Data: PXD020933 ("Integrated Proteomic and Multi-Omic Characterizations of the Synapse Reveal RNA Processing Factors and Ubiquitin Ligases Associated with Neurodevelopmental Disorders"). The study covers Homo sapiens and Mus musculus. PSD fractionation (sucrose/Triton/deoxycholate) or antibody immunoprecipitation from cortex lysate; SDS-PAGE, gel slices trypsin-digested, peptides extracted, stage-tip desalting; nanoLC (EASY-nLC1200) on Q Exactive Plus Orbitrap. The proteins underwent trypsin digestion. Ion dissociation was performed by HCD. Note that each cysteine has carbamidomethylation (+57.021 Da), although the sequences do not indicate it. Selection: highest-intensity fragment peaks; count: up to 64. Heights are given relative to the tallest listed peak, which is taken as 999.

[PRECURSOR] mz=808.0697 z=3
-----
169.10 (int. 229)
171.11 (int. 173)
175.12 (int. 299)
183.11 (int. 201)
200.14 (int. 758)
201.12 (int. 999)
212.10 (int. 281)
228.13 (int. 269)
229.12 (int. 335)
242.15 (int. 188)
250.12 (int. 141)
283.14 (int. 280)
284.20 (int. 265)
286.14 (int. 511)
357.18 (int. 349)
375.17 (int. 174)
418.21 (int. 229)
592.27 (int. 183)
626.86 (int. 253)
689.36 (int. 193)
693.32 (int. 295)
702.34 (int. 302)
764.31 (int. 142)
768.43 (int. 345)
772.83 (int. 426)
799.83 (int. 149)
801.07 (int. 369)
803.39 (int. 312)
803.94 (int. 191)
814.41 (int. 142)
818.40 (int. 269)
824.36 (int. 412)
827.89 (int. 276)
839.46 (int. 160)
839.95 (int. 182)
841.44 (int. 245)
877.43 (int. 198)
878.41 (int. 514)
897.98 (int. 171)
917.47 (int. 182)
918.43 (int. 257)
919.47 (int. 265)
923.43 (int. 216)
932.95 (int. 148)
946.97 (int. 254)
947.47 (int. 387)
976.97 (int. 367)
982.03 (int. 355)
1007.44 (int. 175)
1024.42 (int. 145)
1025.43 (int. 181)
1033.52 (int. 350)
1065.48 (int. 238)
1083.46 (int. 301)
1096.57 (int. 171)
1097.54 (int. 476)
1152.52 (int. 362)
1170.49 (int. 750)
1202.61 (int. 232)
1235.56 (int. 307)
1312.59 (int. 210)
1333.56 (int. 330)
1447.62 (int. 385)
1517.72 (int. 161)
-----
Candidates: {"DLGALAQVHAEN[+0.9840]GDIVEEEQKR": "fairly confident"}
Modified residues: deamidation on N12; Precursor mass error: +4.2 ppm; Share of listed intensity explained: 33%; Bond coverage: 12 of 21; Protein's organism: Homo sapiens; Measured neutral mass: 2421.187 Da; Residues whose order the peaks leave open: D1-L2, A6-Q7, A10-N12, G13-I15, E18-K21
Peak labels: 201.12 = a2, 286.14 = b3, 1097.54 = y20^2+, 976.97 = y17^2+, 1033.52 = y18^2+, 357.18 = b4, 768.43 = b8, 229.12 = b2, 175.12 = y1, 827.89 = y14^2+, 818.40 = y6, 1202.61 = y10, 923.43 = b18-17^2+, 877.43 = y15^2+, 689.36 = y5, 242.15 = internal-LGA, 917.47 = y7, 1517.72 = y13, 932.95 = y16-17^2+